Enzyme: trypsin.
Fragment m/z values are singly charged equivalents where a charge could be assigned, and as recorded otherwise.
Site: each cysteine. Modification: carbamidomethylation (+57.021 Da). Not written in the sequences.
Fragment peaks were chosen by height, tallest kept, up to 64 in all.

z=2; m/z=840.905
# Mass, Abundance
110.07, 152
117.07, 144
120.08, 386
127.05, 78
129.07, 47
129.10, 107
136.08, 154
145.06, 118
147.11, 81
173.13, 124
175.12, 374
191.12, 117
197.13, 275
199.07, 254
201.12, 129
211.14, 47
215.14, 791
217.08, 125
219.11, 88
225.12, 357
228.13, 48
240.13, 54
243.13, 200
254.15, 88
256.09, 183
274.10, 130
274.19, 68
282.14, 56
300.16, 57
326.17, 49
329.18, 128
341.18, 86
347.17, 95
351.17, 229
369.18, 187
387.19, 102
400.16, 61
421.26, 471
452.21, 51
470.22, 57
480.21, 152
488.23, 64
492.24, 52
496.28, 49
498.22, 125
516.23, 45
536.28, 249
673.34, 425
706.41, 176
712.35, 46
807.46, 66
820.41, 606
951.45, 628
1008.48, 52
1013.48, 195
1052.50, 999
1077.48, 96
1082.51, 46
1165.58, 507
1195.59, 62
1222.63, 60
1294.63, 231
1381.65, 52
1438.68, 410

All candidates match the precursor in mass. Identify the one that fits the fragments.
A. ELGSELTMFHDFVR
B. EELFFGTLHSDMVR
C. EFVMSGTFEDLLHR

ELGSELTMFHDFVR, choice A.

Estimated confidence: very high, 99%
Fragment annotation:
m/z 110.07: imm. H
m/z 117.07: internal-GS-CO
m/z 120.08: imm. F
m/z 127.05: internal-GS-H2O
m/z 145.06: internal-GS
m/z 175.12: y1
m/z 199.07: internal-SE-H2O
m/z 215.14: a2
m/z 217.08: internal-SE
m/z 225.12: b2-H2O
m/z 243.13: b2
m/z 256.09: internal-GSE-H2O
m/z 274.10: internal-GSE
m/z 274.19: y2
m/z 282.14: b3-H2O
m/z 300.16: b3
m/z 369.18: b4-H2O
m/z 387.19: b4
m/z 400.16: internal-FHD
m/z 421.26: y3
m/z 488.23: a5
m/z 498.22: b5-H2O
m/z 516.23: b5
m/z 536.28: y4
m/z 673.34: y5
m/z 712.35: b7-H2O
m/z 820.41: y6
m/z 951.45: y7
m/z 1008.48: b9
m/z 1052.50: y8
m/z 1165.58: y9
m/z 1294.63: y10
m/z 1381.65: y11
m/z 1438.68: y12